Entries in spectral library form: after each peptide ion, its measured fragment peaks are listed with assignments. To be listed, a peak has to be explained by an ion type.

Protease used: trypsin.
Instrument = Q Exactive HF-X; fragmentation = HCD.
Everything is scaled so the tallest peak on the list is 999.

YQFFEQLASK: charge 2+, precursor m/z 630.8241
101.073 33 Q immonium
102.057 38 E immonium
120.083 196 F immonium
129.104 142 y(1)-H2O+
130.088 73 y(1)-NH3+
136.077 999 Y immonium
147.115 134 y(1)+
234.148 91 y(2)+
258.113 29 int(EQ)
264.137 32 a(2)+
267.153 38 int(FF-CO)
275.106 144 b(2)-NH3+
292.133 438 b(2)+
295.148 30 int(FF)
305.186 109 y(3)+
405.179 53 int(FEQ)
418.272 104 y(4)+
439.202 41 b(3)+
529.304 29 y(5)-NH3+
540.289 67 y(9)-H2O++
546.333 54 y(5)+
552.253 52 int(QFFE)
675.378 127 y(6)+
822.445 185 y(7)+
969.516 457 y(8)+
1080.550 72 y(9)-NH3+
Match confidence: 99%

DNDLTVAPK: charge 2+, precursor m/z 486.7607
129.104 569 y(1)-H2O+
130.088 259 y(1)-NH3+
147.115 310 y(1)+
202.085 102 a(2)+
212.069 118 b(2)-H2O+
213.053 132 b(2)-NH3+
226.158 152 y(2)-H2O+
230.080 310 b(2)+
244.169 999 y(2)+
249.163 70 y(5)-H2O++
272.164 33 int(TVA)
312.159 83 int(DLT-H2O)
315.207 495 y(3)+
327.097 39 b(3)-H2O+
328.081 173 b(3)-NH3+
330.170 73 int(DLT)
343.166 124 int(NDL)
345.109 290 b(3)+
414.276 182 y(4)+
515.326 609 y(5)+
628.417 215 y(6)+
743.439 290 y(7)+
Match confidence: 99%

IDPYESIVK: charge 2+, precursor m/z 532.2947
129.104 215 y(1)-H2O+
130.088 147 y(1)-NH3+
136.077 127 Y immonium
147.115 296 y(1)+
201.126 369 a(2)+
229.121 282 b(2)+
246.184 90 y(2)+
390.170 134 int(PYE)
409.230 24 y(7)-H2O++
418.237 999 y(7)++
446.304 99 y(4)+
475.747 168 y(8)++
477.203 108 int(PYES)
557.338 27 y(5)-H2O+
575.349 207 y(5)+
590.288 86 int(PYESI)
689.359 62 int(PYESIV)
738.412 343 y(6)+
835.467 462 y(7)+
950.489 142 y(8)+
Match confidence: 99%

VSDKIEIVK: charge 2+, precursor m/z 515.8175
129.104 516 y(1)-H2O+
130.088 315 y(1)-NH3+
147.115 653 y(1)+
159.115 262 a(2)+
169.099 24 b(2)-H2O+
175.072 19 int(SD-CO)
187.110 179 b(2)+
203.069 28 int(SD)
228.173 25 y(2)-H2O+
243.137 43 int(IE)
244.132 73 int(DK)
246.184 261 y(2)+
284.128 46 b(3)-H2O+
302.138 21 b(3)+
313.155 22 int(SDK-H2O)
331.165 54 int(SDK)
356.221 72 int(IEI)
356.736 42 y(6)-NH3++
359.270 106 y(3)+
365.250 109 y(6)++
412.227 19 b(4)-H2O+
413.764 13 y(7)-H2O++
422.766 194 y(7)++
430.236 68 b(4)+
444.250 42 int(SDKI)
457.279 59 y(8)-H2O++
466.282 999 y(8)++
470.305 22 y(4)-H2O+
484.318 39 int(KIEI)
486.263 39 int(DKIE)
488.314 142 y(4)+
506.810 120 prec-H2O++
525.310 53 b(5)-H2O+
543.320 96 b(5)+
583.388 45 y(5)-H2O+
601.399 293 y(5)+
654.357 29 b(6)-H2O+
672.364 227 b(6)+
729.494 177 y(6)+
757.456 56 a(7)+
767.440 43 b(7)-H2O+
768.430 14 b(7)-NH3+
785.450 346 b(7)+
844.525 322 y(7)+
884.526 87 b(8)+
913.545 31 y(8)-H2O+
931.558 377 y(8)+
Match confidence: 99%

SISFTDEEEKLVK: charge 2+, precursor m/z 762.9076
120.082 84 F immonium
129.104 165 y(1)-H2O+
130.088 95 y(1)-NH3+
147.115 258 y(1)+
173.131 999 a(2)+
201.126 886 b(2)+
246.184 116 y(2)+
270.148 147 b(3)-H2O+
288.159 178 b(3)+
336.159 34 int(SFT)
359.270 49 y(3)+
417.219 74 b(4)-H2O+
487.369 63 y(4)+
537.280 71 y(9)-NH3++
545.792 94 y(9)++
616.409 46 y(5)+
619.326 121 y(10)++
633.302 221 b(6)-H2O+
653.837 86 y(11)-H2O++
662.843 408 y(11)++
753.896 68 prec-H2O++
874.500 85 y(7)+
989.526 182 y(8)+
1090.575 301 y(9)+
1237.646 103 y(10)+
1279.616 67 b(11)+
1324.678 316 y(11)+
1378.682 37 b(12)+
Match confidence: 90%

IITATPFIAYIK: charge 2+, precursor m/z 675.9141
120.082 47 F immonium
129.104 32 y(1)-H2O+
130.088 20 y(1)-NH3+
136.077 67 Y immonium
147.114 63 y(1)+
199.183 999 a(2)+
227.178 579 b(2)+
256.132 36 int(TAT-H2O)
260.200 31 y(2)+
274.144 55 int(TAT)
310.216 58 b(3)-H2O+
328.227 72 b(3)+
358.216 52 int(PFI)
369.218 75 y(6)-NH3++
381.256 58 b(4)-H2O+
387.231 39 int(ITAT)
423.265 63 y(3)+
426.258 40 y(7)++
429.254 66 int(PFIA)
467.779 44 y(8)-H2O++
476.784 30 y(8)++
482.305 24 b(5)-H2O+
494.304 110 y(4)+
553.821 30 y(10)-H2O++
592.319 82 int(PFIAY)
607.394 45 y(5)+
610.359 28 y(11)-H2O++
705.406 34 int(PFIAYI)
754.457 22 y(6)+
851.513 365 y(7)+
952.562 136 y(8)+
1023.601 105 y(9)+
1106.627 55 y(10)-H2O+
1124.647 470 y(10)+
Match confidence: 99%